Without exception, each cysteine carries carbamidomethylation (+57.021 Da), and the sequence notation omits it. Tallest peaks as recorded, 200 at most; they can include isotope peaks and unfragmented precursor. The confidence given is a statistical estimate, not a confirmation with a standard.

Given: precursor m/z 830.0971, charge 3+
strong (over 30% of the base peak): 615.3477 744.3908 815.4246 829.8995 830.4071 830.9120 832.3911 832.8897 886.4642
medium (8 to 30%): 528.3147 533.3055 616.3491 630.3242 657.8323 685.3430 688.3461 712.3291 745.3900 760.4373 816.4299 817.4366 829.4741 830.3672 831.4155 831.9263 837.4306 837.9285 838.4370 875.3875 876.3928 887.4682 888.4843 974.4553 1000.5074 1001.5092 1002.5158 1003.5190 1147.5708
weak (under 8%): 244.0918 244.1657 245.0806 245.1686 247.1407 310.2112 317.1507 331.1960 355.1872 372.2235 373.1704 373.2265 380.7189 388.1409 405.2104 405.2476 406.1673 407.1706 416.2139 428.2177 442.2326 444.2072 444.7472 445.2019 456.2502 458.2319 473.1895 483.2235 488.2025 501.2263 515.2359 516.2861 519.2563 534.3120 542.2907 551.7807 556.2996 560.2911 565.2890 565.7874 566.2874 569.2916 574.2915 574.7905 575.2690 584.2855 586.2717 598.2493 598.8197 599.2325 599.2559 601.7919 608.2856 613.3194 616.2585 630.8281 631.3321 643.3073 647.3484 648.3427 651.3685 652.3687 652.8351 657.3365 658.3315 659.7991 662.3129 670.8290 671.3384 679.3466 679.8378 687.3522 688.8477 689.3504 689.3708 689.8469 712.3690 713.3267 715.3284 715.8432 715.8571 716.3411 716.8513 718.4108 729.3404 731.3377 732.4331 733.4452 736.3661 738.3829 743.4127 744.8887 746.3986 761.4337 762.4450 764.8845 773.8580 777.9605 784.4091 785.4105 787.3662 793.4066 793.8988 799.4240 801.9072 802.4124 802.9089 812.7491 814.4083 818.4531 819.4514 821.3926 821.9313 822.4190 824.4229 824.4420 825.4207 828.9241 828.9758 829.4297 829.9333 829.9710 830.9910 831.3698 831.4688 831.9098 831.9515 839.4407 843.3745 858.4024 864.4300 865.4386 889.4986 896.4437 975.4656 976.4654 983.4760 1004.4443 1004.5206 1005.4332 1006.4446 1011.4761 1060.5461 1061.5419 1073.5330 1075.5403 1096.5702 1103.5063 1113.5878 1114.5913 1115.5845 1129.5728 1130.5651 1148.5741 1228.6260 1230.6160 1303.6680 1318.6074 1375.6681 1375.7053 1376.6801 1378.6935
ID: KIYQNIQDGSLDLNAAESGVQPK
ID confidence: near certain
Backbone bonds with an ion: 18 of 22 | Order taken from the database: K1-Y3, G19-V20, P22-K23
Fragment annotation:
- 244.17: y2
- 372.22: y3
- 528.31: y5
- 615.35: y6
- 744.39: y7
- 815.42: y8
- 886.46: y9
- 1000.51: y10
- 1113.59: y11
- 1228.63: y12
- 405.25: b3
- 533.31: b4
- 647.35: b5
- 760.44: b6
- 380.72: b6 2+
- 888.48: b7
- 444.75: b7 2+
- 1003.52: b8
- 1060.55: b9
- 1147.57: b10
- 574.29: b10 2+
- 1375.67: b12
- 688.35: b12 2+
- 801.91: b14 2+
- 837.43: b15 2+
- 983.48: y10-NH3
- 1096.57: y11-NH3
- 516.29: b4-NH3
- 630.32: b5-NH3
- 743.41: b6-NH3
- 1129.57: b10-H2O
- 1130.57: b10-NH3
- 565.29: b10-H2O 2+
- 679.35: b12-H2O 2+
- 679.84: b12-NH3 2+
- 736.37: b13-NH3 2+
- 793.41: b14-NH3 2+
- 864.43: b16-NH3 2+
- 824.42: prec-NH3 3+
- 244.09: int QD
- 373.17: int DGSL
- 405.21: int IYQ
- 519.26: int IYQN
- 534.31: b4 isotope
- 565.79: b10-H2O 2+ isotope
- 566.29: b10-H2O 2+ 2nd isotope
- 574.79: b10 2+ isotope
- 616.35: y6 isotope
- 631.33: b5-NH3 isotope
- 688.85: b12 2+ isotope
- 689.35: b12 2+ 2nd isotope
- 689.85: b12 2+ 3rd isotope
- 745.39: y7 isotope
- 746.40: y7 2nd isotope
- 761.43: b6 isotope
- 802.41: b14 2+ isotope
- 802.91: b14 2+ 2nd isotope
- 816.43: y8 isotope
- 817.44: y8 2nd isotope
- 837.93: b15 2+ isotope
- 838.44: b15 2+ 2nd isotope
- 887.47: y9 isotope
- 1001.51: y10 isotope
- 1002.52: y10 2nd isotope
- 1004.52: b8 isotope
- 1061.54: b9 isotope
- 1114.59: y11 isotope
- 1148.57: b10 isotope

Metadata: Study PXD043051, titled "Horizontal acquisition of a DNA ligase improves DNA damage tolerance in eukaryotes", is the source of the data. Sample species: Adineta vaga. For digestion, trypsin was used. Instrument of acquisition: timsTOF Pro.